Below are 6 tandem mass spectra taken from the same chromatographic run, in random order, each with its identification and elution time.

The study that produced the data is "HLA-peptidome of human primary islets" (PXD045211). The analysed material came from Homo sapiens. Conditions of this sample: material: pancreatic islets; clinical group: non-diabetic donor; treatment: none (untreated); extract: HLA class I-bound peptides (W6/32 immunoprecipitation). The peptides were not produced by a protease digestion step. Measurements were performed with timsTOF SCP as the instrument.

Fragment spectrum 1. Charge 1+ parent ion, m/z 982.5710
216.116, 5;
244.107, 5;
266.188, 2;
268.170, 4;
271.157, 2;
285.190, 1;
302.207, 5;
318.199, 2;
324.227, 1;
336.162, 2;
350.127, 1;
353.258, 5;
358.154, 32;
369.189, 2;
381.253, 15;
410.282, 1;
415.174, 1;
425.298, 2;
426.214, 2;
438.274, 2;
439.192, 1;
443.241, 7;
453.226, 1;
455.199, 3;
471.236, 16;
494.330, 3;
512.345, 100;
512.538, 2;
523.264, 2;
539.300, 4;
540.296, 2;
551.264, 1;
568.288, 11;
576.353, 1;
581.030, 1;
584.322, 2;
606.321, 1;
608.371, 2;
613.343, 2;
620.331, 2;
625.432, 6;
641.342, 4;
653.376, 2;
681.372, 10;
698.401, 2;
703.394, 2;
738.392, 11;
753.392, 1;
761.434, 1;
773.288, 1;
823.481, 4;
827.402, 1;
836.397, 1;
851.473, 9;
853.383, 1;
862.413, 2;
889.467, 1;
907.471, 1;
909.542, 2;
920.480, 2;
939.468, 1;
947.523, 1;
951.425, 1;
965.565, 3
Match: GWNIPIGLL (prob. 0.99)
Assigned peaks: y3+ +GLL = 302.207, y5+ +PI = 512.345, y6+ +I = 625.432, b2+ +GW = 244.107, b3+ +N = 358.154, b4+ +I = 471.236, b5+ +P = 568.288, b6+ +I = 681.372, b7+ +G = 738.392, b8+ +L = 851.473, b4-H2O+ = 453.226, b5-NH3+ = 551.264, a2+ = 216.116, a4+ = 443.241, a5+ = 540.296, a6+ = 653.376, a8+ = 823.481, int(PIG) = 268.170, int(IPI) = 324.227, int(IPIG) = 381.253, int(NIPI) = 438.274
RT: 72.5 min

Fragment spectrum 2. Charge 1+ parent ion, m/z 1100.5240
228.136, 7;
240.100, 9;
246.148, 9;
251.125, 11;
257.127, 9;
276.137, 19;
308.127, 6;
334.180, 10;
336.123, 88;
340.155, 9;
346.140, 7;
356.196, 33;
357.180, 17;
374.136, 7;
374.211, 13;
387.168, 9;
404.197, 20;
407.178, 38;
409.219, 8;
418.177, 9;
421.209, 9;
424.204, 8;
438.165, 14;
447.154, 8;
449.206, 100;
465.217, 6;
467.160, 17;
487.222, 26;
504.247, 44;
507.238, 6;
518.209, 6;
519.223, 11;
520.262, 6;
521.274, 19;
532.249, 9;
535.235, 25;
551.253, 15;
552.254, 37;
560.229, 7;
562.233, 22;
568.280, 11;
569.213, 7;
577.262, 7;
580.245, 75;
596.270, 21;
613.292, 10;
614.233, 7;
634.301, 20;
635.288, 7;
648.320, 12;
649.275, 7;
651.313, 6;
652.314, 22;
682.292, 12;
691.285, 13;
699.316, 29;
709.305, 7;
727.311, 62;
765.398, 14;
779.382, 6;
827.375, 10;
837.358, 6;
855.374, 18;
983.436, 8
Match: DGYLMFQQV (prob. 0.99)
Assigned peaks: y2+ +QV = 246.148, y3+ +Q = 374.211, y4+ +F = 521.274, y5+ +M = 652.314, y6+ +L = 765.398, b3+ +DGY = 336.123, b4+ +L = 449.206, b5+ +M = 580.245, b6+ +F = 727.311, b7+ +Q = 855.374, b8+ +Q = 983.436, y2-H2O+ = 228.136, y3-H2O+ = 356.196, y4-NH3+ = 504.247, y5-NH3+ = 635.288, b5-H2O+ = 562.233, b6-H2O+ = 709.305, b7-H2O+ = 837.358, a3+ = 308.127, a4+ = 421.209, a5+ = 552.254, a6+ = 699.316, a7+ = 827.375, int(QQ) = 257.127, int(FQ) = 276.137, int(GYL) = 334.180, int(FQQ) = 404.197, int(MFQ) = 407.178, int(GYLM) = 465.217, int(LMFQ) = 520.262, int(MFQQ) = 535.235
RT: 63.3 min

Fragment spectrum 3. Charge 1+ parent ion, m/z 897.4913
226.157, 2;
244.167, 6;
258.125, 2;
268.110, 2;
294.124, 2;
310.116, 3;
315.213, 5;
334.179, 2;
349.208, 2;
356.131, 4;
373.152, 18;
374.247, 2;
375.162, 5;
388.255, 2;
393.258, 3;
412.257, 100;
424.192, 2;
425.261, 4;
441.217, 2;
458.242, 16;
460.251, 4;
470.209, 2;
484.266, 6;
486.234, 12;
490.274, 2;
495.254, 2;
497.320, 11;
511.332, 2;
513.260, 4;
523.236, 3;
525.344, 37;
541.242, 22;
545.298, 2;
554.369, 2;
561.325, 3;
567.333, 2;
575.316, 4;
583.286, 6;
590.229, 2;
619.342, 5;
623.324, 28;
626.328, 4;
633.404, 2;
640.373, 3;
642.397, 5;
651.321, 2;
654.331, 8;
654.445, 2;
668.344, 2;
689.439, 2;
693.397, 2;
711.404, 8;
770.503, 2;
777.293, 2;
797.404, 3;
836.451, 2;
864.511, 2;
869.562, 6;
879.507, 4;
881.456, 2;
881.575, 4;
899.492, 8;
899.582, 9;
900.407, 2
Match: WADIPAPK (prob. 0.99)
Assigned peaks: y2+ +PK = 244.167, y3+ +A = 315.213, y4+ +P = 412.257, y5+ +I = 525.344, y6+ +D = 640.373, y7+ +A = 711.404, b2+ +WA = 258.125, b3+ +D = 373.152, b4+ +I = 486.234, b5+ +P = 583.286, b6+ +A = 654.331, y2-H2O+ = 226.157, y7-H2O+ = 693.397, a4+ = 458.242, a6+ = 626.328
RT: 34.7 min

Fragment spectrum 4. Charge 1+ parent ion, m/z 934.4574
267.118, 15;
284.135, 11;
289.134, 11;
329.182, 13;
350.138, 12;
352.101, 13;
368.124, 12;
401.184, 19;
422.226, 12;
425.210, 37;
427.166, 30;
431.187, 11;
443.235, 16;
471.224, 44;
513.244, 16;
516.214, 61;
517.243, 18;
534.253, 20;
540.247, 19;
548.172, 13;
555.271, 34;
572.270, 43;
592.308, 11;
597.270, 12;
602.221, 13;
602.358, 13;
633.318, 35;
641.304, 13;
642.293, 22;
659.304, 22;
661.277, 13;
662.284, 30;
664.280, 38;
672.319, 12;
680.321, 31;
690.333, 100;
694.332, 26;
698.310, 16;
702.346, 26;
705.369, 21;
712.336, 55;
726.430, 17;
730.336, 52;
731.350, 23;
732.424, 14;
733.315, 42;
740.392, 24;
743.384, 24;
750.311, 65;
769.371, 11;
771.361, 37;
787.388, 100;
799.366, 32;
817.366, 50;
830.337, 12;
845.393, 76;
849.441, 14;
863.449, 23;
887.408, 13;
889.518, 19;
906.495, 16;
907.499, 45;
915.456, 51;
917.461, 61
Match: FPPETSASV (prob. 0.99)
Assigned peaks: y7+ = 690.333, y8+ +P = 787.388, b4+ = 471.224, b5+ +T = 572.270, b6+ +S = 659.304, b7+ +A = 730.336, b8+ +S = 817.366, y7-H2O+ = 672.319, y8-H2O+ = 769.371, b6-H2O+ = 641.304, b7-H2O+ = 712.336, b8-H2O+ = 799.366, a4+ = 443.235, a7+ = 702.346, int(PPET) = 425.210, b7+ iso1 = 731.350
RT: 36.4 min

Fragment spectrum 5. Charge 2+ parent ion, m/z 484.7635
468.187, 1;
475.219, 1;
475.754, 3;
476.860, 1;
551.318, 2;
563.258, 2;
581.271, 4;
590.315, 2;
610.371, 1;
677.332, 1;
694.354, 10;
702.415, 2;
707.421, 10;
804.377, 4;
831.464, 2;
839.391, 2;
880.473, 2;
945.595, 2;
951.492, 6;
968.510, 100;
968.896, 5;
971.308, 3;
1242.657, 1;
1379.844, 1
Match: HENSILKGA (prob. 0.99)
Assigned peaks: y7+ = 702.415, y8+ +E = 831.464, b4+ = 468.187, b5+ +I = 581.271, b6+ +L = 694.354, b5-H2O+ = 563.258, b6-NH3+ = 677.332, precursor-H2O++ = 475.754, precursor+ = 968.510
RT: 13.4 min

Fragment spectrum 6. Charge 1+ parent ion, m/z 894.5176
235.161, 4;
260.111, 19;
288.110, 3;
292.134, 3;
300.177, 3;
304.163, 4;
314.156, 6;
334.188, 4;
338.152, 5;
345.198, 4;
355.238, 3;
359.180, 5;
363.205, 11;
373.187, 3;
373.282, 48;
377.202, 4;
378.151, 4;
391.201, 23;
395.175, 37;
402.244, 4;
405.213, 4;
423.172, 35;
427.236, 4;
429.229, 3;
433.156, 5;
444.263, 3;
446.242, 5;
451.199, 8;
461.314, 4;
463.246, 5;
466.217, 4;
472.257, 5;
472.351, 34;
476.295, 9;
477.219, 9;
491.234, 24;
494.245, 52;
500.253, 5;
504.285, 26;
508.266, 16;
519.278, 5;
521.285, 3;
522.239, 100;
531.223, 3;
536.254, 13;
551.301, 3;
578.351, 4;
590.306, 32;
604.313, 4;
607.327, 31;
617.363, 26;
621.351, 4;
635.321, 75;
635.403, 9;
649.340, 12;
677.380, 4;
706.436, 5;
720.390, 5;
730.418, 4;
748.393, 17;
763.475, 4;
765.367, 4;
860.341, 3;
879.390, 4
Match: MGAYVLLK (prob. 0.99)
Assigned peaks: y3+ +LLK = 373.282, y4+ +V = 472.351, y5+ +Y = 635.403, y6+ +A = 706.436, y7+ +G = 763.475, b3+ +MGA = 260.111, b4+ +Y = 423.172, b5+ +V = 522.239, b6+ +L = 635.321, b7+ +L = 748.393, a4+ = 395.175, a5+ = 494.245, a6+ = 607.327, int(GAY) = 292.134, int(GAYV) = 391.201
RT: 47.7 min